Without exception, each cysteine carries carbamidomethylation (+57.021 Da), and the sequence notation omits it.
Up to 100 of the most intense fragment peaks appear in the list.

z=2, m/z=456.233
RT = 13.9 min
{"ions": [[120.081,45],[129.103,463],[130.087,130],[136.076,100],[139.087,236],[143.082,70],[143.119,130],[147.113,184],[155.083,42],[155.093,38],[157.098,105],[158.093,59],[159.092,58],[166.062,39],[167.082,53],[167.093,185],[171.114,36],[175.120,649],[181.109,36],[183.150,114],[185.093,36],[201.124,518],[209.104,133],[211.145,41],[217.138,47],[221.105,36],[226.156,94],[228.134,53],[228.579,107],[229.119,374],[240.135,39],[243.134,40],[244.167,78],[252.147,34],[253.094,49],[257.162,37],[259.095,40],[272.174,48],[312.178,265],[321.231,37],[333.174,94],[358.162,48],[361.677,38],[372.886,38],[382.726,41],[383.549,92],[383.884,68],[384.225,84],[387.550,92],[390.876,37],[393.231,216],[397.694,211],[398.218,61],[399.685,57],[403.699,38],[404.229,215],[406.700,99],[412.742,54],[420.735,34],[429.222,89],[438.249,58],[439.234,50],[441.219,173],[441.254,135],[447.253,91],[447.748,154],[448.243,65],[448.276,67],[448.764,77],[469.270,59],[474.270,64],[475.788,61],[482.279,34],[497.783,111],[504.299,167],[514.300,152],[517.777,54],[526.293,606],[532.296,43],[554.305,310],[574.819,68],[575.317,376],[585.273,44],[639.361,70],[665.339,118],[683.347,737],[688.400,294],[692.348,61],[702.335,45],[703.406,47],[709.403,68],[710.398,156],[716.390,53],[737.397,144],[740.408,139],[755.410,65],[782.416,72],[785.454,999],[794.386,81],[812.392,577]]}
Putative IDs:
- VEELEHR: high
PTMs: none | Formula: C38H62N12O14 | Matched intensity: 32% | Cleavages seen: 6 of 6
Ions assigned: y_5 683.35; y_1 175.12; y_6 812.39; a_2 201.12; b_2 229.12; y_4 554.31; y_2 312.18; y_6-H2O++ 397.69; y_3 441.22; y_5-H2O 665.34; y_6++ 406.70; y_5-H2O++ 333.17; y_6-H2O 794.39; y_1-NH3 158.09; b_3 358.16

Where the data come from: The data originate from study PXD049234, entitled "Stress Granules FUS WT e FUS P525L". The sample is from Homo sapiens. Conditions of this sample: material: stress granule immunoprecipitate; genotype: FUS P525L; treatment: anti-GFP pull-down (GFP-G3BP1); stress: sodium arsenite 0.5 mM. The enzyme used for digestion was trypsin. The measurements used Orbitrap Exploris 480 as the mass spectrometer and HCD for fragmentation.